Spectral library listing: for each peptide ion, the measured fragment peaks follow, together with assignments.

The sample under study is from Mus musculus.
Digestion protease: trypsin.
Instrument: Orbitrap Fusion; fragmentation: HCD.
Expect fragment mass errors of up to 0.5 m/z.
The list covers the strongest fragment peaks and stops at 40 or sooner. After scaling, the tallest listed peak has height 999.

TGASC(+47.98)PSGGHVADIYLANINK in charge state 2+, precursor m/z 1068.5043
129.03	125	y1-18
130.08	61	?
136.08	69	Imm-Y
147.14	66	y1
159.03	201	b2
187.13	73	?
244.10	61	y2-17
261.10	305	y2
299.11	62	b4-18
360.08	129	?
374.15	104	y3
436.25	84	?
488.17	222	y4
535.21	121	?
559.24	230	y5
606.26	71	?
672.35	126	y6
721.31	81	?
742.85	78	y14^2
826.06	153	y16-18^2
834.75	999	y16^2
835.36	734	y7
836.33	93	y7 13C
910.49	91	y17^2
948.51	87	y8
997.43	112	?
1000.48	111	?
1001.53	74	?
1063.47	136	y9
1073.39	70	b12
1134.57	232	y10
1135.60	100	y10 13C
1188.35	70	b13
1233.58	124	y11
1271.55	69	?
1301.37	99	b14
1370.56	78	y12
1408.66	85	?
1427.73	134	y13
1484.68	102	y14
Conf.: strong, 90%